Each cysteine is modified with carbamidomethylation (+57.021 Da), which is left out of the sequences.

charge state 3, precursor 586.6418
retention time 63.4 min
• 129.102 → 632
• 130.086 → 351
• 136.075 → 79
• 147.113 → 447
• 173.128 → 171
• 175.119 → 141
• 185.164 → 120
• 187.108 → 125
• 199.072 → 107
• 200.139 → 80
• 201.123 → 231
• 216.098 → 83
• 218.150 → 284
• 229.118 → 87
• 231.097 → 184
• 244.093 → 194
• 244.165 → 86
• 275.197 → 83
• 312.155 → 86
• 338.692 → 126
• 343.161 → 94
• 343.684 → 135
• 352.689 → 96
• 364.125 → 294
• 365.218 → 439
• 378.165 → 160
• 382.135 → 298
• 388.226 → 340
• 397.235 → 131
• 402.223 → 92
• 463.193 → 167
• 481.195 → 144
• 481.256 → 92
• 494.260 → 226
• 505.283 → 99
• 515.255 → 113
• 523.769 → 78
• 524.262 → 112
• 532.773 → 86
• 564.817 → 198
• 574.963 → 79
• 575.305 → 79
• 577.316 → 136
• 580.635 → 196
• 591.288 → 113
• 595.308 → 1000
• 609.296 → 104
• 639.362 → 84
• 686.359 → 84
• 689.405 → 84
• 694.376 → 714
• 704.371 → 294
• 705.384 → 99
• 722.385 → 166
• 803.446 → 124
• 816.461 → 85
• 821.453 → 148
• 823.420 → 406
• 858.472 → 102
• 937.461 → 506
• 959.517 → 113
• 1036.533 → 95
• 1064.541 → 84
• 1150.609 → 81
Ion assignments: 129.102 y1-H2O, 130.086 y1-NH3, 147.113 y1, 200.139 y2-H2O, 201.123 y2-NH3, 216.098 int(NE-CO), 218.150 y2, 229.118 int(EV), 231.097 int(TE), 244.093 int(NE), 343.161 int(VNE), 352.689 b6-H2O++, 364.125 b3-H2O, 365.218 y3, 378.165 int(TEF), 382.135 b3, 402.223 b7-H2O++, 463.193 b4-H2O, 494.260 y4, 505.283 y13+++, 523.769 b9-H2O++, 524.262 b9-NH3++, 532.773 b9++, 575.305 y10++, 580.635 prec-H2O+++, 591.288 b5-H2O, 595.308 y5, 609.296 b5, 639.362 y11++, 694.376 y6, 704.371 b6-H2O, 722.385 b6, 803.446 b7-H2O, 821.453 b7, 823.420 y7, 937.461 y8, 1036.533 y9, 1064.541 b9
Putative peptide: EDHVKLVNEVTEFAK
Match probability: 0.99
Other contenders: none close
Formula: C78H124N20O26; Calculated mass: 1756.8996 Da; Intensity explained: 74%; Protein: Albumin (ALB, P02768); Observed mass: 1756.904 Da; Order taken from the database: E1-D2

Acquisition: The sample comes from Homo sapiens. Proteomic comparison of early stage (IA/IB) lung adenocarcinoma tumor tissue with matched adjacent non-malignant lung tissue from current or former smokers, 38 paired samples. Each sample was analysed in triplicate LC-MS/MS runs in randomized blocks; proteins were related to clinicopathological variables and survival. Recorded for this sample: material: lung tissue; clinical group: adjacent non-malignant lung tissue; method: nanoLC-MS/MS, Q Exactive Plus, data-dependent, label-free. Spectra were acquired by HCD fragmentation.